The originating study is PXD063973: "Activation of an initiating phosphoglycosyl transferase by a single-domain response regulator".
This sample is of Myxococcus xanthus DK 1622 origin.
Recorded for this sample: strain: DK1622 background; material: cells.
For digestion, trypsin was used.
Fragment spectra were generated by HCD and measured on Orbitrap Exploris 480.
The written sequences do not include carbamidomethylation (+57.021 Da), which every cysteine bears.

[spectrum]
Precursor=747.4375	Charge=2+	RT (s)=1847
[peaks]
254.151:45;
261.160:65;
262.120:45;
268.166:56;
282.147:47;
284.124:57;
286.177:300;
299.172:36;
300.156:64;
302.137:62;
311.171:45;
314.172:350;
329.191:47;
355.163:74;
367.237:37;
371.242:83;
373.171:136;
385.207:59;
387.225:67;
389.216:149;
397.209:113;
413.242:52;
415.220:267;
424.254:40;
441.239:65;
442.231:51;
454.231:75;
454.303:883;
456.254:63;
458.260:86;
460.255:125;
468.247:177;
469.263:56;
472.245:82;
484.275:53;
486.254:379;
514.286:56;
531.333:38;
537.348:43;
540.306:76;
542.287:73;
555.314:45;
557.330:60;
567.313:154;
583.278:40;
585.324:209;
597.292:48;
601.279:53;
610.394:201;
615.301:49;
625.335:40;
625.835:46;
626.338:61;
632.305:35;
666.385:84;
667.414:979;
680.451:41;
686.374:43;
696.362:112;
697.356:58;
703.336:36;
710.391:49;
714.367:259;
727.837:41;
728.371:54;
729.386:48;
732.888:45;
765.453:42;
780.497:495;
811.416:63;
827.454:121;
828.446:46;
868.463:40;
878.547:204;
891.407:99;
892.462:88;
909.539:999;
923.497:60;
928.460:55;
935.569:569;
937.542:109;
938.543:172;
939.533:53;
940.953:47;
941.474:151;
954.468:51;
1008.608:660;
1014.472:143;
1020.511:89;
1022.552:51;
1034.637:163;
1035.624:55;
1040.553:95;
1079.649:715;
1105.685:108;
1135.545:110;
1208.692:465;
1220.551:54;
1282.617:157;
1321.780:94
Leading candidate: TALEAVEIGGVPIPK
Conf.: 0.90
Mods: none | Formula: C68H116N16O21 | Matched intensity: 62% | Bonds covered: 9 of 14 | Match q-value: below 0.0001 | Source protein: Cytochrome P450 family protein (MXAN_4919, Q1D2P8) | Location: 305-319 | Species: Myxococcus xanthus
Peak identities:
mz,ion
909.539,y9
667.414,y7
454.303,y4
1079.649,y11
1008.608,y10
780.497,y8
1208.692,y12
486.254,b5
314.172,int. ALE
286.177,b3
415.220,b4
714.367,b7
585.324,b6
610.394,y6
468.247,b5-H2O
567.313,b6-H2O
827.454,b8
397.209,b4-H2O
696.362,b7-H2O
1040.553,b11
1321.780,y13
458.260,a5
387.225,a4
300.156,int. EAV
557.330,a6
385.207,int. ALEA
268.166,b3-H2O
413.242,int. LEAV
1022.552,b11-H2O
282.147,int. EAV-H2O
311.171,int. GGVP
254.151,int. GVP
686.374,a7
367.237,int. GVPI
Likely interfering peptide: FLQAVGPTPLVPVR, 2+, precursor 747.45. Ions: b2 261.160, y3 371.242, b3 389.216, b4 460.255, y6 680.451, y8 878.547, y9 935.569, y10 1034.637